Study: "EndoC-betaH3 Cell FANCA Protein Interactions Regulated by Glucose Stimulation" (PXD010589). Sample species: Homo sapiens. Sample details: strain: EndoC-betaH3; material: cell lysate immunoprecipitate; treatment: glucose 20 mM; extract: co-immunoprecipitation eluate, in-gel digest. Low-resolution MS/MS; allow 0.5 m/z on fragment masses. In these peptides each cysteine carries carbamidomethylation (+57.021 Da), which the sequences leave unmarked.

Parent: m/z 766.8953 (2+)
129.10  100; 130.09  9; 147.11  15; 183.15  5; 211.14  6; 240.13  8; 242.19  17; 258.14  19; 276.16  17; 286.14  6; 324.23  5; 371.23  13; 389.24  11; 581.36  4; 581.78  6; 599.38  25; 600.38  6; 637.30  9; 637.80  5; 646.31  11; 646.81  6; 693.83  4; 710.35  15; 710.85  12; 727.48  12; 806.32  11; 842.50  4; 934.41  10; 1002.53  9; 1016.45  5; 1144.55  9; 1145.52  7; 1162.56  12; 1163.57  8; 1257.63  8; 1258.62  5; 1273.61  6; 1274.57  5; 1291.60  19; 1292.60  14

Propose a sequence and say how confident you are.
IQEY[+79.9663]IIAFAKEK
Posterior probability: 99%
Next best: none

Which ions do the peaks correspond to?
147.11 y1, 276.16 y2, 806.32 y7, 1162.56 y9, 581.78 y9++, 1291.60 y10, 646.31 y10++, 242.19 b2, 371.23 b3, 727.48 b5, 1257.63 b10, 693.83 b11++, 129.10 y1-H2O, 258.14 y2-H2O, 1144.55 y9-H2O, 1273.61 y10-H2O, 637.30 y10-H2O++, 710.35 b5-NH3 or y11++, 1163.57 y9 iso1, 1258.62 b10 iso1, 1292.60 y10 iso1

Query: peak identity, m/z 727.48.
What appears at m/z 727.48 is b5, namely the first 5 residues (IQEYI), charge 1+.